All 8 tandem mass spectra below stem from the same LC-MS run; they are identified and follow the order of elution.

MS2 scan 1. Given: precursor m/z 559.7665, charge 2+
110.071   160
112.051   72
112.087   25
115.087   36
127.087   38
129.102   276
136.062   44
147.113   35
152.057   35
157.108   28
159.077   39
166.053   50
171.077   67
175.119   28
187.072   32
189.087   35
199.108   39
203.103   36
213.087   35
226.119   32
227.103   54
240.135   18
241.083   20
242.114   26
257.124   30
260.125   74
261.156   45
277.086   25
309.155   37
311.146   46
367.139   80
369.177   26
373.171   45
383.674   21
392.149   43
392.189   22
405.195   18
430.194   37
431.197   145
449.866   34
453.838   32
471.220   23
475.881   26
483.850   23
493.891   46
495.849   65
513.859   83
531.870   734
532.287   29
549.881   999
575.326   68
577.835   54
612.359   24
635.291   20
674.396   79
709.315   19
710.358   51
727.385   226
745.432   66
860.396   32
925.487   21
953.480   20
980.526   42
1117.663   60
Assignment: RVKNNDPEM(ox)
ID confidence: 0.90
Mass error: -0.1 ppm | Intensity explained: 10% | Measured neutral mass: 1117.518 Da
Explained peaks:
immonium R-NH3: 112.087
y1: 166.053
y2-H2O: 277.086
y3: 392.149
b5: 612.359
b6-NH3: 710.358
b6: 727.385
a8: 925.487
b8: 953.480

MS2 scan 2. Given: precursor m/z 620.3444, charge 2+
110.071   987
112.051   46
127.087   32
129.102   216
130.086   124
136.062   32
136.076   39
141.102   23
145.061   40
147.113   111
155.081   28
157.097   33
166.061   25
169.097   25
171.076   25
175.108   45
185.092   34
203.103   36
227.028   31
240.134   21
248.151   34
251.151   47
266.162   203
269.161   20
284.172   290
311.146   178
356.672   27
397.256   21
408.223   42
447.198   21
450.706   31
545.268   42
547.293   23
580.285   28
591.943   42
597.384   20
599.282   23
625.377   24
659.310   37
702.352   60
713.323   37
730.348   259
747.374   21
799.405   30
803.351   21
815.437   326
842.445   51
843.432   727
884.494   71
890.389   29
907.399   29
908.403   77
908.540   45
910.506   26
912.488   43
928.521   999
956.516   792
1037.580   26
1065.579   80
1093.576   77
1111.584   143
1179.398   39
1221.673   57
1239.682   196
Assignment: TTEGRNALIHK
ID confidence: 0.99
Mass error: +0.9 ppm | Intensity explained: 80% | Measured neutral mass: 1238.674 Da
Explained peaks:
immonium H: 110.071
y1-H2O: 129.102
y1-NH3: 130.086
y1: 147.113
a2: 175.108
b2-H2O: 185.092
b2: 203.103
internal IH: 251.151
y2-H2O: 266.162
y2: 284.172
b7-H2O++: 356.672
y3: 397.256
b5: 545.268
b10++: 547.293
b6: 659.310
a7: 702.352
b7-NH3: 713.323
b7: 730.348
a8: 815.437
b8: 843.432
y8: 908.540
a9: 928.521
b9: 956.516
y9: 1037.580
a10: 1065.579
b10: 1093.576
precursor: 1239.682

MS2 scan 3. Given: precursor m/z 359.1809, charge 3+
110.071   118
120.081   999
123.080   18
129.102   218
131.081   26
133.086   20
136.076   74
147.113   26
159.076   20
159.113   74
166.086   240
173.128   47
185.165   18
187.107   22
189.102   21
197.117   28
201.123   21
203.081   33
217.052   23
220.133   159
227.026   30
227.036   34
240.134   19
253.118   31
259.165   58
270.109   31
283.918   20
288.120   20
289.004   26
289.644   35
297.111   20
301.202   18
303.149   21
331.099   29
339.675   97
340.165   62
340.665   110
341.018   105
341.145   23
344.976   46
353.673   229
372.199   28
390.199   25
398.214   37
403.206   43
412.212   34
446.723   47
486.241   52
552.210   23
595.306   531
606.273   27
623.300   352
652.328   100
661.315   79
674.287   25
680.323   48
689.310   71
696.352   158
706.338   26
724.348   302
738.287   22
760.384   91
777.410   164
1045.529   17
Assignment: SQRNHTVSF
ID confidence: 0.99
Mass error: +0.2 ppm | Intensity explained: 61% | Measured neutral mass: 1074.521 Da
Explained peaks:
immonium H: 110.071
immonium F: 120.081
internal VS-CO: 159.113
y1: 166.086
internal TV-CO: 173.128
internal VS: 187.107
internal TV: 201.123
y2: 253.118
b5-H2O++: 303.149
b6-H2O++: 353.673
b3: 372.199
b7-H2O++: 403.206
b7++: 412.212
b8-H2O++: 446.723
b4: 486.241
a5: 595.306
b5-NH3: 606.273
b5: 623.300
a6: 696.352
b6-H2O: 706.338
b6: 724.348

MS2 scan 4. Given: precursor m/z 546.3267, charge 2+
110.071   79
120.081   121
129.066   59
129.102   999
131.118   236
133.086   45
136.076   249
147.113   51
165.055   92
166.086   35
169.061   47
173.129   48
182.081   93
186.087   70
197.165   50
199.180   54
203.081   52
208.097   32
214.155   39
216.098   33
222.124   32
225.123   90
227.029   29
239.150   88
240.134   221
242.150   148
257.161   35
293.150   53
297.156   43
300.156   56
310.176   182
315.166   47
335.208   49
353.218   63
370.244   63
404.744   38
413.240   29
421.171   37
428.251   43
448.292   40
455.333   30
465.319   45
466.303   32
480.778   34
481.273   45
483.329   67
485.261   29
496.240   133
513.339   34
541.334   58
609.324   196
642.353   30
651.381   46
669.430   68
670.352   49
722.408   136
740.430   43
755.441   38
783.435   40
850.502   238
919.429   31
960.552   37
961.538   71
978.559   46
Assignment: IQKIIGEKY
ID confidence: 0.99
Mass error: +0.2 ppm | Intensity explained: 42% | Measured neutral mass: 1090.639 Da
Explained peaks:
immonium Y: 136.076
y1: 182.081
a2: 214.155
b2-NH3: 225.123
b2: 242.150
y2-NH3: 293.150
internal GEK-H2O: 297.156
internal IGE: 300.156
y2: 310.176
internal GEK: 315.166
b3-NH3: 353.218
b3: 370.244
internal IIGE: 413.240
internal IGEK: 428.251
a4: 455.333
b4-H2O: 465.319
b4-NH3: 466.303
y8-H2O++: 480.778
y8-NH3++: 481.273
b4: 483.329
y4: 496.240
y5: 609.324
y6: 722.408
y7: 850.502
y8-H2O: 960.552
y8-NH3: 961.538
y8: 978.559

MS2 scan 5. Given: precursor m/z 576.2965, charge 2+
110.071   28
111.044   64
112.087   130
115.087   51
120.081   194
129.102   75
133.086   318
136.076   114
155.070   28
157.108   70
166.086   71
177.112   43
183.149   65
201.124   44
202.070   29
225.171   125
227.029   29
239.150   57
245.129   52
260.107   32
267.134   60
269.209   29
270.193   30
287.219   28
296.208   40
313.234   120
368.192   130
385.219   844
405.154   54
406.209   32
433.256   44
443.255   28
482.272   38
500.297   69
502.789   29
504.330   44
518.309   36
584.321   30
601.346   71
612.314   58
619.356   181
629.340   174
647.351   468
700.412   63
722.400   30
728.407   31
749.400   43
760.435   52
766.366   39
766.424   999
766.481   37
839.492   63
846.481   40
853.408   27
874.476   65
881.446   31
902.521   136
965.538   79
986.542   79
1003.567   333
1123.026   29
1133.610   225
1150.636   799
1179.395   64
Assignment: RLYVDINQM
ID confidence: 0.90
Mass error: -1.8 ppm | Intensity explained: 18% | Measured neutral mass: 1150.578 Da
Explained peaks:
immonium R-NH3: 112.087
immonium Y: 136.076
y2-H2O: 260.107
b2: 270.193
b3: 433.256
a5: 619.356
b5-H2O: 629.340
b5: 647.351
b6: 760.435
a7: 846.481
b7: 874.476

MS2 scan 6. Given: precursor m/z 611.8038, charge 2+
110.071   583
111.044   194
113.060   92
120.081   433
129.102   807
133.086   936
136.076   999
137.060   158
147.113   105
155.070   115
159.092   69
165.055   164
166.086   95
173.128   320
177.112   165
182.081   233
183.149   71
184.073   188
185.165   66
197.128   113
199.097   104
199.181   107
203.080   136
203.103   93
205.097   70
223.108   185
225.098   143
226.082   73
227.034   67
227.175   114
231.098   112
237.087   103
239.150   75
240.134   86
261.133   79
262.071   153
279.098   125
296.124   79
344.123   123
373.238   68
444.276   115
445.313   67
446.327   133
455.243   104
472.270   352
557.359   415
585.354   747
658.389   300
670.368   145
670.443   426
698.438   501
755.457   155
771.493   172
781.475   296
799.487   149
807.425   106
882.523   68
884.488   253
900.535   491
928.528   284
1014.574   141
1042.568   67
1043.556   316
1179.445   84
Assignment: KQNWLHSYF
ID confidence: 0.90
Mass error: -0.0 ppm | Intensity explained: 19% | Measured neutral mass: 1221.593 Da
Explained peaks:
immonium H: 110.071
immonium F: 120.081
immonium Y: 136.076
immonium W: 159.092
y1: 166.086
b2-H2O: 239.150
b2-NH3: 240.134
b5: 670.368
b6: 807.425
Probably mixed in: RMIAILTENY/2 at m/z 612.33, with y1 182.081, y2 296.124, b4 472.270, b5 585.354, b6 698.438, b7 799.487, b8 928.528, b9 1042.568

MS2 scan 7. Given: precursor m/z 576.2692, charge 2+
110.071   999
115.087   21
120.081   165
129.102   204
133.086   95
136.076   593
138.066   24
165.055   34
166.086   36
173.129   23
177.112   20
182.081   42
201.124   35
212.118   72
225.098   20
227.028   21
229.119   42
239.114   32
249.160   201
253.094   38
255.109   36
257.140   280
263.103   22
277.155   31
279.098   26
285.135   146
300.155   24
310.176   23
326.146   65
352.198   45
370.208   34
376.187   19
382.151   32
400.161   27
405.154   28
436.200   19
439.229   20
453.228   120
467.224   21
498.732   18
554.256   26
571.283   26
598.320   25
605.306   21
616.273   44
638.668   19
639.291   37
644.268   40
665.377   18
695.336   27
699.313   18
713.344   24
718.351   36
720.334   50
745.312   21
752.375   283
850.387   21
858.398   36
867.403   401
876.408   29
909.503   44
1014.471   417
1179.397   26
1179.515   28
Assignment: HFDLADRMF
ID confidence: 0.99
Mass error: +0.8 ppm | Intensity explained: 57% | Measured neutral mass: 1150.524 Da
Explained peaks:
immonium H: 110.071
immonium F: 120.081
y1: 166.086
internal DL-CO: 201.124
internal DL: 229.119
a2: 257.140
internal FD: 263.103
b2: 285.135
internal DLA: 300.155
internal FDL: 376.187
b3-H2O: 382.151
b3: 400.161
y3-NH3: 436.200
y3: 453.228
y8-H2O++: 498.732
y5: 639.291
b6: 699.313
y6: 752.375
y7: 867.403
y8: 1014.471

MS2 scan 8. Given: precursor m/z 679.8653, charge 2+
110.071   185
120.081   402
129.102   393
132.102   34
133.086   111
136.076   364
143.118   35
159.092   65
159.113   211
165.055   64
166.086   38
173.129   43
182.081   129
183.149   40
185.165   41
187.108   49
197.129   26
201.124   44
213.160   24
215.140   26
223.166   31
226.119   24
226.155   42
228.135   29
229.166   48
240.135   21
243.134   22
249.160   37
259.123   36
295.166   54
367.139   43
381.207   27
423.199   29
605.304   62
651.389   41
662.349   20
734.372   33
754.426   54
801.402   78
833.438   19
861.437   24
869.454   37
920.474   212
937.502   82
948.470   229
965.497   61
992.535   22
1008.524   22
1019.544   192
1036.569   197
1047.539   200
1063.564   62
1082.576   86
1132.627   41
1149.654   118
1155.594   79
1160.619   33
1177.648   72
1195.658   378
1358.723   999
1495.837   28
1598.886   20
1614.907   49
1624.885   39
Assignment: SVFRDRGFVLY
ID confidence: 0.99
Mass error: +1.3 ppm | Intensity explained: 53% | Measured neutral mass: 1357.716 Da
Explained peaks:
immonium F: 120.081
immonium Y: 136.076
a2: 159.113
y1: 182.081
b2: 187.108
y2: 295.166
b6++: 381.207
b5: 605.304
y6: 754.426
b7-NH3: 801.402
y7: 869.454
a8: 937.502
b8-NH3: 948.470
b8: 965.497
y8-NH3: 1008.524
b9-NH3: 1047.539
a10: 1149.654
y9-NH3: 1155.594
b10-NH3: 1160.619
b10: 1177.648
precursor: 1358.723

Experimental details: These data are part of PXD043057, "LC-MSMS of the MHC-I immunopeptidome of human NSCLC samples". Taxon: Homo sapiens. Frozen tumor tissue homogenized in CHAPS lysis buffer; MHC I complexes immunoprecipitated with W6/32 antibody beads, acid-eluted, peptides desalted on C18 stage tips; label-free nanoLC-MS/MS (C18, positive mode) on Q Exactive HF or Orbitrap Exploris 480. Sample details: material: lung tumor tissue; clinical group: non-small cell lung carcinoma; extract: MHC class I immunoprecipitation (W6/32), eluted peptides. Undigested sample; no protease applied.